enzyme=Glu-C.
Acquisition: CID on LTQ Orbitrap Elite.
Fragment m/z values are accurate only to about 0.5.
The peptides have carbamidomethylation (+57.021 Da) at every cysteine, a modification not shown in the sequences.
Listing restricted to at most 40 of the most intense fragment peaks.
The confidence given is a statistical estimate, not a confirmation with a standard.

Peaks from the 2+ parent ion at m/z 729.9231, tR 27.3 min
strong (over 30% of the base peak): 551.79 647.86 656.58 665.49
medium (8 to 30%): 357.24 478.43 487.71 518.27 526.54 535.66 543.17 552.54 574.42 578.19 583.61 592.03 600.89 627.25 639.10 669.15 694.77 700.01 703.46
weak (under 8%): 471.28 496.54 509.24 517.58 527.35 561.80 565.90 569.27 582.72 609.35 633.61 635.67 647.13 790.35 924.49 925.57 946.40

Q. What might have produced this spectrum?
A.
  KIDRRSGKKIEE | 99%

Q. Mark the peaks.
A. 518.27 -> y4, 703.46 -> y6, 790.35 -> y7, 946.40 -> y8, 551.79 -> y9^2, 609.35 -> y10^2, 357.24 -> b3, 592.03 -> b10^2, 656.58 -> b11^2, 924.49 -> b8-NH3

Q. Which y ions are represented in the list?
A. y4, y6, y7, y8, y9 and y10.

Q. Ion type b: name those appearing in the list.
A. b3, b10 and b11.